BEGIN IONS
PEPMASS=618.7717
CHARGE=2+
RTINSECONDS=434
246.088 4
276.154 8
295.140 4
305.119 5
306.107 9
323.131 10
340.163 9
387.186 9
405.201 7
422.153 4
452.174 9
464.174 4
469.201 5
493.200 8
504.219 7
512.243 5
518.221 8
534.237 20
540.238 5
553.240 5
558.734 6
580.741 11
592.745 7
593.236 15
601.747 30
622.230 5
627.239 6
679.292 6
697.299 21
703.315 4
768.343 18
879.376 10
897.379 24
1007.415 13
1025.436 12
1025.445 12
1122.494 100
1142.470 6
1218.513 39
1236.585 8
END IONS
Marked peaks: y2 = 276.154, y3 = 405.201, y4 = 534.237, y5 = 697.299, y6 = 768.343, y7 = 897.379, y8 = 1025.445, y9 = 1122.494, b3 = 340.163, b4 = 469.201, b5 = 540.238, b6 = 703.315, y3-H2O = 387.186, y5-H2O = 679.292, y7-H2O = 879.376, y8-H2O = 1007.415, y8-H2O 2+ = 504.219, y9-NH3 2+ = 553.240, b3-NH3 = 323.131, b4-NH3 = 452.174, a5 = 512.243, internal-YEE = 422.153
Candidate peptides:
- NPQEAYEEEK: near certain
Elemental formula: C52H77N13O22 | Mass error: -1.4 ppm | Explained intensity: 62% | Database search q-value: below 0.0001 | Neutral mass: 1235.529 Da

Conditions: Sample source (organism): Saccharomyces cerevisiae. The sample: strain: BY4741; material: isolated vacuoles; genotype: wild type; time: stationary phase. Cleaved with trypsin. MS instrument: timsTOF Pro.